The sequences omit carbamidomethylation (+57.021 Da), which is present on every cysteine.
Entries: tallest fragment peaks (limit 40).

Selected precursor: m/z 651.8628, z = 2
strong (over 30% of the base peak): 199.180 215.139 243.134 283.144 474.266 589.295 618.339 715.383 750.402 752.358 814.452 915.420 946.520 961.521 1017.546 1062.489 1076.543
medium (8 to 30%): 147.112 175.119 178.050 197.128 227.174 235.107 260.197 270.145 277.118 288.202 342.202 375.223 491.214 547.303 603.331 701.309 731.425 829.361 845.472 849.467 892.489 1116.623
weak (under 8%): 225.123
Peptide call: ILDFVNQAVQR
Confidence in the match: 0.99
Modified residues: none
Chemical formula: C58H95N17O17
Precursor error: +1.4 ppm
Bond coverage: 5 of 10
Organism: Bdellovibrio bacteriovorus
Residues the ladder does not order: N6-Q10
Fragment annotation: 1076.543 (y9), 715.383 (y6), 199.180 (a2), 814.452 (y7), 961.521 (y8), 175.119 (y1), 227.174 (b2), 342.202 (b3)

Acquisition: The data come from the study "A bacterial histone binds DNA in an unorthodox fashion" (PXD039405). The peptides result from digestion with trypsin. Fragmentation by HCD.